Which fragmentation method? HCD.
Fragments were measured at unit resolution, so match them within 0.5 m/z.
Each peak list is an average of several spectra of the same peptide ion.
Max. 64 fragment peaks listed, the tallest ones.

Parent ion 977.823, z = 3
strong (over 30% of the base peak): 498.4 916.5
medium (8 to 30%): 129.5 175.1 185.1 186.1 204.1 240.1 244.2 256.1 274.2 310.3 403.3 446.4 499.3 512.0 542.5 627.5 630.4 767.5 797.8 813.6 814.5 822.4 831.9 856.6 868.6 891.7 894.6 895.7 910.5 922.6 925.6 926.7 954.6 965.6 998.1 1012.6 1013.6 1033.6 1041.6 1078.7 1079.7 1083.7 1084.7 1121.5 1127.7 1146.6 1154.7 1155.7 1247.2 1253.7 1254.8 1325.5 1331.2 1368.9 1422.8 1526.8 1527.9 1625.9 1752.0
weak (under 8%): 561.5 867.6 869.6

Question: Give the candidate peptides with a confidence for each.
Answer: GGAPPDQQASAVAGVVGTDVAASGTHGAVEVR
Estimated probability: 99%

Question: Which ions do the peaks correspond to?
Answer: 175.1: y1, 274.2: y2, 403.3: y3, 542.5: y11^2+, 627.5: y13^2+, 630.4: y6, 767.5: y7, 813.6: y17^2+, 822.4: b9, 868.6: y8, 891.7: y19^2+, 925.6: y9, 1012.6: y10, 1013.6: y10 13C, 1079.7: b12, 1083.7: y11, 1084.7: y11 13C, 1154.7: y12, 1155.7: y12 13C, 1253.7: y13, 1254.8: y13 13C, 1325.5: y28^2+, 1368.9: y14, 1526.8: y16, 1527.9: y16 13C, 1625.9: y17